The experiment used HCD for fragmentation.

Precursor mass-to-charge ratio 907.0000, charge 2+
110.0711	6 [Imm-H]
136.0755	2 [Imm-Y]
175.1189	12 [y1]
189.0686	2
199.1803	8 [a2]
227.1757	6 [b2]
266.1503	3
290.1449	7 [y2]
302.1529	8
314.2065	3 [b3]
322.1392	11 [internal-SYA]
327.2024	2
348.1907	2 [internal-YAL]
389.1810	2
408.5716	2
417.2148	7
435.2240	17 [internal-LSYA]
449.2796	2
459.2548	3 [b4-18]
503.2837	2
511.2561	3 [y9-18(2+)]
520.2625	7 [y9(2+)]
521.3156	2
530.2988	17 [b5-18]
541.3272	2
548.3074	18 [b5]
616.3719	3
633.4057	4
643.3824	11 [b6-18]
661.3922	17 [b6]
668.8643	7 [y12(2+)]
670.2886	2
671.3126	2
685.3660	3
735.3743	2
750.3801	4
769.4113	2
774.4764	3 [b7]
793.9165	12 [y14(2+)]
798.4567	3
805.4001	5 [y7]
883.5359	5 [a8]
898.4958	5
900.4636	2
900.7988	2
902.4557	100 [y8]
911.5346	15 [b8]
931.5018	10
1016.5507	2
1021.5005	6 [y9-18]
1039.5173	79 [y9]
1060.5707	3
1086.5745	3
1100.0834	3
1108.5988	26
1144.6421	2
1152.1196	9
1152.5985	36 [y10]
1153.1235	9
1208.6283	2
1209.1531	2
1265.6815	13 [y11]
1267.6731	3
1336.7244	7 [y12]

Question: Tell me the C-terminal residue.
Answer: Arginine, symbol R.

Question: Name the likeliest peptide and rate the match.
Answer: LLSYALIHPATTLEDR
Est. probability: 0.90

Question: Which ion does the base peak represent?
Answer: The peak at m/z 902.4557 is the ion y8, which here means the last 8 residues (PATTLEDR), charge 1+.

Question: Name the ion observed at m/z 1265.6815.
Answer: What appears at m/z 1265.6815 is y11, namely the last 11 residues (LIHPATTLEDR), charge 1+.